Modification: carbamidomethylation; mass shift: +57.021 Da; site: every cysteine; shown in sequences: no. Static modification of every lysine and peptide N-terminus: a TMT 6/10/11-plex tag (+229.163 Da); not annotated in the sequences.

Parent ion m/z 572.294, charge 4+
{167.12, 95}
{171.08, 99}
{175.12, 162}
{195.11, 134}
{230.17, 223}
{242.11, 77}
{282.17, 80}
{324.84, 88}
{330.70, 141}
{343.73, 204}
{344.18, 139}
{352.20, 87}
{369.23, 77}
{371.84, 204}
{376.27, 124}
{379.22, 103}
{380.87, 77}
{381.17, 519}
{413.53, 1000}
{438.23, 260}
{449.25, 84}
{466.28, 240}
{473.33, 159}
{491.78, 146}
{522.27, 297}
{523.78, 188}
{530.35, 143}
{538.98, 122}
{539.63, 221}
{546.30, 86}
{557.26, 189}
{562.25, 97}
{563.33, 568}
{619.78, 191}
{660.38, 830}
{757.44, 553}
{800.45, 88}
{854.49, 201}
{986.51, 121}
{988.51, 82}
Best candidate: RRS(+79.97)PS(+79.97)PAPPPPPPPPPPR
Estimated confidence: 0.99
Calculated mass: 2285.1438 Da; Explained intensity: 71%; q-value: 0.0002; Taxon: Mus musculus; Precursor neutral mass: 2285.147 Da
Peak annotations:
167.12  internal-PP-CO
175.12  y1
195.11  internal-PP
230.17  cleaved tag
282.17  y5²⁺
330.70  y6²⁺
352.20  y3-NH3
369.23  y3
379.22  y7²⁺
381.17  b7³⁺
413.53  b8³⁺
438.23  b5-H3PO4²⁺
449.25  y4-NH3
466.28  y4
522.27  b7-H3PO4²⁺
546.30  y5-NH3
562.25  b7-H2O²⁺
563.33  y5
619.78  b8²⁺
660.38  y6
757.44  y7
854.49  y8

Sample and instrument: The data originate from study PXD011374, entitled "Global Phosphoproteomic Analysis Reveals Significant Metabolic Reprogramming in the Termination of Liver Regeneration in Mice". The sample originates from Mus musculus. Sample details: material: liver; extract: phosphopeptides (IMAC enrichment). Proteins were proteolysed with trypsin. Peptides were fragmented with HCD and the spectra were recorded on Q Exactive Plus.